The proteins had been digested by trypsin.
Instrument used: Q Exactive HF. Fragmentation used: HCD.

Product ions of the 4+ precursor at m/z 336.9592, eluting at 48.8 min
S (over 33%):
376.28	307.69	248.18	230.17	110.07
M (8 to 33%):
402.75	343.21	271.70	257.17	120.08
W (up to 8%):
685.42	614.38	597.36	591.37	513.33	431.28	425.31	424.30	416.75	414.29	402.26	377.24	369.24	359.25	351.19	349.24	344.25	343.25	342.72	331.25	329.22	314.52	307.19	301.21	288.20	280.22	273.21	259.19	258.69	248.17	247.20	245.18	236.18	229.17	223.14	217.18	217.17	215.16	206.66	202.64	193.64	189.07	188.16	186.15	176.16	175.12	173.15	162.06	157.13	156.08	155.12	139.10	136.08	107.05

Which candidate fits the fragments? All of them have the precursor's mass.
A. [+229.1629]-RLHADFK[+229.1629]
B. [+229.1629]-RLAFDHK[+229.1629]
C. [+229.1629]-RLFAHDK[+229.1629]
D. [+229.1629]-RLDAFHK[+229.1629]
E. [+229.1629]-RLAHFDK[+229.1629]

D
Matched b and y ions: 2 for A, 5 for B, 2 for C, 9 for D and 2 for E.

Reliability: fairly confident
Peak identities: b3^2 (307.69), tag ion (230.17), Imm-H (110.07), y1 (376.28), Imm-F (120.08), b4^2 (343.21), y2^2 (257.17), b1^2 (193.64), b5^2 (416.75), b3-17 (597.36), b3 (614.38), y2 (513.33), y1-17 (359.25), b4 (685.42)